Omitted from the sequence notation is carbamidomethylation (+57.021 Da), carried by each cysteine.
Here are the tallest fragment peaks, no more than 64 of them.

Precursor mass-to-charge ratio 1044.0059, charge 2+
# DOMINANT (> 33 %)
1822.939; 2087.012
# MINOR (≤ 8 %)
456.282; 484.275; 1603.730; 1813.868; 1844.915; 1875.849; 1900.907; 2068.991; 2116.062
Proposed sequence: VSSPLPSPSAMSDAANSQAAAK (confidence 0.60)
Interpreted peaks: 456.282 a5; 484.275 b5; 1603.730 y17; 1813.868 y19; 1900.907 y20; 2087.012 precursor

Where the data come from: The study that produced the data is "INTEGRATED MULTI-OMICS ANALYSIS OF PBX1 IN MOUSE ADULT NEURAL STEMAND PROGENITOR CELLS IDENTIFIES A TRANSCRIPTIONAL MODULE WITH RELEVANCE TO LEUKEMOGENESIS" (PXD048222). Species of origin: Mus musculus. The digesting enzyme was trypsin. Analysis was carried out on timsTOF Pro 2. The peak lists were processed by MaxQuant, which moves fragments of known charge to their 1+ m/z.